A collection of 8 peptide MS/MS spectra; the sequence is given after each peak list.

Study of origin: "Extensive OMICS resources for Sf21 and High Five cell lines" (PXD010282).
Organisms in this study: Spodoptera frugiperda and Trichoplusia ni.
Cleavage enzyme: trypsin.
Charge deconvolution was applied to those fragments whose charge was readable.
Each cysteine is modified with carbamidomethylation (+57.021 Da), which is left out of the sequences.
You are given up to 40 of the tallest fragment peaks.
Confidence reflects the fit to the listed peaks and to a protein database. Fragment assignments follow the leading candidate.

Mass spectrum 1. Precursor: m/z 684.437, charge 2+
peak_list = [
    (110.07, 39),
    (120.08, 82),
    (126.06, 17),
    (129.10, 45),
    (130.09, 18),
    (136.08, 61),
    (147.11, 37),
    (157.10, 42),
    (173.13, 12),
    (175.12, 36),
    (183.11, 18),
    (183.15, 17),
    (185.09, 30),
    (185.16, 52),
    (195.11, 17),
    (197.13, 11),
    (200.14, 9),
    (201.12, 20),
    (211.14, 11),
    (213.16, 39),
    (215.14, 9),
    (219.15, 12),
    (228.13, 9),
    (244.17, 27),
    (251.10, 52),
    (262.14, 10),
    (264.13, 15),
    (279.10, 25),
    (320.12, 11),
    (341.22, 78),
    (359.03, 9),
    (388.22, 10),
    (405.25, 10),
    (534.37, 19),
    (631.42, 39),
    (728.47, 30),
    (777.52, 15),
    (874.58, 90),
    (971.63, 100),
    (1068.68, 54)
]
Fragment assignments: 147.11 y1 | 244.17 y2 | 341.22 y3 | 777.52 y7 | 874.58 y8 | 971.63 y9 | 1068.68 y10 | 213.16 b2 | 129.10 y1-H2O | 130.09 y1-NH3 | 185.16 a2 | 157.10 internal-SP-CO | 173.13 internal-LS-CO | 183.11 internal-LS-H2O | 183.15 internal-PI-CO | 185.09 internal-SP | 195.11 internal-PP | 201.12 internal-LS | 211.14 internal-PI | 405.25 internal-PPPI | 534.37 internal-PPILL | 631.42 internal-PPPILL
Ranked matches: {"VLSPPPPILLPPK": 0.99}
Neutral mass: 1366.859 Da

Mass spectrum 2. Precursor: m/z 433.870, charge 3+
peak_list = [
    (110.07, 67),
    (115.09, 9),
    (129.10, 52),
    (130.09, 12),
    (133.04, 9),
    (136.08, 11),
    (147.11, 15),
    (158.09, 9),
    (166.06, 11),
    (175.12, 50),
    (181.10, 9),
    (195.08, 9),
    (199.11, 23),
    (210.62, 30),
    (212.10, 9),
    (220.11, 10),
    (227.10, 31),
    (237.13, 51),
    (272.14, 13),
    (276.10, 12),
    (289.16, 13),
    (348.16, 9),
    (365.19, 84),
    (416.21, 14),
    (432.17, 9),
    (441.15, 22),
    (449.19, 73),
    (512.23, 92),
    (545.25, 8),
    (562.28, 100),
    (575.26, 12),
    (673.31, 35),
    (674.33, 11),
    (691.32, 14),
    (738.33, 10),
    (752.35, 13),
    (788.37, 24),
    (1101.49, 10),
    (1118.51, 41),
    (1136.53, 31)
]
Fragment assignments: 175.12 y1 | 289.16 y2 | 449.19 y3 | 562.28 y4 | 691.32 y5 | 788.37 y6 | 237.13 b2 | 365.19 b3 | 512.23 b4 | 738.33 b6 | 158.09 y1-NH3 | 272.14 y2-NH3 | 432.17 y3-NH3 | 545.25 y4-NH3 | 673.31 y5-H2O | 1136.53 y9-CH4SO | 348.16 b3-NH3 | 674.33 b6-CH4SO | 199.11 internal-PE-CO | 227.10 internal-PE | 276.10 internal-QM(ox) | 110.07 imm(H) | 133.04 imm(C(cam))
Ranked matches: {"VHQM(ox)PELCNR": 0.99}
Neutral mass: 1298.588 Da

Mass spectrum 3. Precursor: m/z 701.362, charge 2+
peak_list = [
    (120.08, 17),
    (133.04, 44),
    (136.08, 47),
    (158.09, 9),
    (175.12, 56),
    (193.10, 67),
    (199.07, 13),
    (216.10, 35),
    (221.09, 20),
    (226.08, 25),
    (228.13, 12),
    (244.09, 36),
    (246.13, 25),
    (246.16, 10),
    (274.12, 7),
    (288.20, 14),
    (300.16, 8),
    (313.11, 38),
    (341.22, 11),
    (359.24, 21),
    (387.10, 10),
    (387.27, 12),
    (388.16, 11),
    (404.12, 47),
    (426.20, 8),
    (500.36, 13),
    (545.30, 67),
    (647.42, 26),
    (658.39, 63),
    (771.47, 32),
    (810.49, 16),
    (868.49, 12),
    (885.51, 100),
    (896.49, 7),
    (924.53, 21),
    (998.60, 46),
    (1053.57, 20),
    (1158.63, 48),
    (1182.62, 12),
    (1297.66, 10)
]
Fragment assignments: 175.12 y1 | 246.16 y2 | 359.24 y3 | 545.30 y5 | 658.39 y6 | 771.47 y7 | 885.51 y8 | 998.60 y9 | 1158.63 y10 | 244.09 b2 | 404.12 b3 | 158.09 y1-NH3 | 868.49 y8-NH3 | 226.08 b2-H2O | 387.10 b3-NH3 | 216.10 a2 | 228.13 internal-IN | 246.13 internal-CI-CO | 274.12 internal-CI | 300.16 internal-LGE | 341.22 internal-INL | 388.16 internal-CIN | 133.04 imm(C(cam))
Ranked matches: {"NECINLLGELAR": 0.99}
Neutral mass: 1400.709 Da

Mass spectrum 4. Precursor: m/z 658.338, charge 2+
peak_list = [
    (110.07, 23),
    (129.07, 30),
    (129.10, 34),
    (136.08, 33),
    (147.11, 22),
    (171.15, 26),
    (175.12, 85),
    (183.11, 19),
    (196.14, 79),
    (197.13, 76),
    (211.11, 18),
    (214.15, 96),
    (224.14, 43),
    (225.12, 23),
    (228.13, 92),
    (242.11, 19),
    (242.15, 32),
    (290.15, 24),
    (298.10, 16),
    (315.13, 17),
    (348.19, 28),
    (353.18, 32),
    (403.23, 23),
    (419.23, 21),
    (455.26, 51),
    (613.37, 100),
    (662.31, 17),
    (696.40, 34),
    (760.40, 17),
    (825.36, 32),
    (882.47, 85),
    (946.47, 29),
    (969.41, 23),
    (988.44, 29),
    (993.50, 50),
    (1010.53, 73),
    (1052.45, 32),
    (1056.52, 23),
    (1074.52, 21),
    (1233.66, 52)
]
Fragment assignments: 175.12 y1 | 290.15 y2 | 403.23 y3 | 613.37 y5 | 760.40 y6 | 946.47 y8 | 1074.52 y9 | 242.15 b2 | 696.40 y6-CH4SO | 882.47 y8-CH4SO | 1010.53 y9-CH4SO | 1056.52 y9-H2O | 224.14 b2-H2O | 225.12 b2-NH3 | 353.18 b3-NH3 | 214.15 a2 | 315.13 internal-QGE
Ranked matches: {"QIQGEM(ox)PLLDR": 0.99}
Neutral mass: 1314.661 Da

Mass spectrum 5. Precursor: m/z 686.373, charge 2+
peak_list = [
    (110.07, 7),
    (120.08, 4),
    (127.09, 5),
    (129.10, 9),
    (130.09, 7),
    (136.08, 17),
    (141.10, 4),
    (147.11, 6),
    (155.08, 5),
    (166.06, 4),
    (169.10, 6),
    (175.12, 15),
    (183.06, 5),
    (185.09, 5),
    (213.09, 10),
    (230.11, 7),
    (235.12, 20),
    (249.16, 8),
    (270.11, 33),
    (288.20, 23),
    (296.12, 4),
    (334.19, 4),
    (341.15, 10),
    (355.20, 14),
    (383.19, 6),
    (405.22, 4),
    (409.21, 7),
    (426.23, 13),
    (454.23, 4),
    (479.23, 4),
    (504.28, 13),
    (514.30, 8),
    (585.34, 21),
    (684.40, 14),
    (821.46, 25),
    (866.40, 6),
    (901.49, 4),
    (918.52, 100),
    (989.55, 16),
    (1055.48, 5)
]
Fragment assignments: 175.12 y1 | 288.20 y2 | 514.30 y4 | 585.34 y5 | 684.40 y6 | 821.46 y7 | 918.52 y8 | 989.55 y9 | 155.08 b2 | 270.11 b3 | 383.19 b4 | 454.23 b5 | 901.49 y8-NH3 | 127.09 a2 | 355.20 a4 | 426.23 a5 | 141.10 internal-AP-CO | 169.10 internal-AP | 185.09 internal-PD-CO | 213.09 internal-PD | 235.12 internal-PH | 334.19 internal-PHV | 405.22 internal-APHV | 110.07 imm(H)
Ranked matches: {"GPDLAPHVAPELR": 0.99}
Neutral mass: 1370.731 Da

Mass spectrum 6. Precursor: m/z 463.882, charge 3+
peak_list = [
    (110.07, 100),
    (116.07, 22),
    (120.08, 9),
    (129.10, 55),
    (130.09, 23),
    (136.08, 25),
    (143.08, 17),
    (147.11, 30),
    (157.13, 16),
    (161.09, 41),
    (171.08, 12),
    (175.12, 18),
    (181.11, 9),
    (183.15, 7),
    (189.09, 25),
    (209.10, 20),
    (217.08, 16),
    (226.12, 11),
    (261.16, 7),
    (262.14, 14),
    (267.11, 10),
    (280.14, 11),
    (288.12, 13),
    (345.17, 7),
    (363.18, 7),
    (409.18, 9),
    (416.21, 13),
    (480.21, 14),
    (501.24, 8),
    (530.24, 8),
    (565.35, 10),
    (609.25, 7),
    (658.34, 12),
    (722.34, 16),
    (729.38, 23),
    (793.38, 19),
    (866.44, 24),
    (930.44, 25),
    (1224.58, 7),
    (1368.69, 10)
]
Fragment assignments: 147.11 y1 | 262.14 y2 | 409.18 y3 | 480.21 y4 | 609.25 y5 | 722.34 y6 | 793.38 y7 | 930.44 y8 | 501.24 y9++ | 189.09 b2 | 129.10 y1-H2O | 130.09 y1-NH3 | 345.17 y3-CH4SO | 416.21 y4-CH4SO | 658.34 y6-CH4SO | 729.38 y7-CH4SO | 866.44 y8-CH4SO | 1224.58 y12-CH4SO | 171.08 b2-H2O | 161.09 a2 | 143.08 internal-AA | 181.11 internal-AH-CO | 209.10 internal-AH | 217.08 internal-SE | 280.14 internal-AAH | 288.12 internal-SEA | 110.07 imm(H)
Ranked matches: {"TSEAAHALEAM(ox)DK": 0.99}
Neutral mass: 1388.624 Da

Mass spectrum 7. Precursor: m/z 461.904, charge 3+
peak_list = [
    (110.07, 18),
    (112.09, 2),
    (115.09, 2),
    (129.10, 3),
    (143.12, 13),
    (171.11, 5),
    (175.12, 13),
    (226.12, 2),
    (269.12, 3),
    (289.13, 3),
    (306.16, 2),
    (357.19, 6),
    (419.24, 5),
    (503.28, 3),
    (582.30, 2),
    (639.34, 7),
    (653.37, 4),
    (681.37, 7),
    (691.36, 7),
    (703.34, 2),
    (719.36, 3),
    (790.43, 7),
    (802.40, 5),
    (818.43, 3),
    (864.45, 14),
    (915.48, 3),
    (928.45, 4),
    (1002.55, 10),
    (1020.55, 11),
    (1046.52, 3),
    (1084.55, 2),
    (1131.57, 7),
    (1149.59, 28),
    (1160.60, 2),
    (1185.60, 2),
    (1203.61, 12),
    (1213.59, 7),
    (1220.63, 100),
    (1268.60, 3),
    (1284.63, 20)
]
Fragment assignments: 175.12 y1 | 306.16 y2 | 419.24 y3 | 703.34 y5 | 928.45 y7 | 1084.55 y8 | 1213.59 y9 | 1284.63 y10 | 171.11 b2 | 681.37 b6 | 818.43 b7 | 289.13 y2-NH3 | 639.34 y5-CH4SO | 864.45 y7-CH4SO | 1020.55 y8-CH4SO | 1149.59 y9-CH4SO | 1220.63 y10-CH4SO | 143.12 a2 | 653.37 a6 | 790.43 a7 | 357.19 internal-AER | 110.07 imm(H) | 112.09 imm(R-NH3)
Ranked matches: {"VAERPQHM(ox)LMR": 0.99}
Neutral mass: 1382.690 Da

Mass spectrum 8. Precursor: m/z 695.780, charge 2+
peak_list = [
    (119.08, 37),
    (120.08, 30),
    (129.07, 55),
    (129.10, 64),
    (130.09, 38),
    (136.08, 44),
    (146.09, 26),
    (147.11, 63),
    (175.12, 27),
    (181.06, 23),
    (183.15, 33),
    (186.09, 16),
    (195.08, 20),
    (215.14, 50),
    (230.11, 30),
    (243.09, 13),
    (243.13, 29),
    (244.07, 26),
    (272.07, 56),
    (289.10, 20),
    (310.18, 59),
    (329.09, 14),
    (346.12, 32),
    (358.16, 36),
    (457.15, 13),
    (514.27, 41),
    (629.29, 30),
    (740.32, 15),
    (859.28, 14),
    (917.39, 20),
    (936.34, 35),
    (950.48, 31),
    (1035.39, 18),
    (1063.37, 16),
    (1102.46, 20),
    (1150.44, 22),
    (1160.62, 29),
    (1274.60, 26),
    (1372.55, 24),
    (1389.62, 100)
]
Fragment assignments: 147.11 y1 | 310.18 y2 | 514.27 y4 | 629.29 y5 | 917.39 y7 | 1102.46 y9 | 289.10 b2 | 346.12 b3 | 129.10 y1-H2O | 130.09 y1-NH3 | 740.32 y6-NH3 | 272.07 b2-NH3 | 329.09 b3-NH3 | 457.15 b4-NH3 | 859.28 b7-H2O | 1063.37 b9-H2O | 186.09 internal-GQ | 120.08 imm(F) | 136.08 imm(Y)
Ranked matches: {"QCGQCQDGFYK": 0.99}
Neutral mass: 1389.545 Da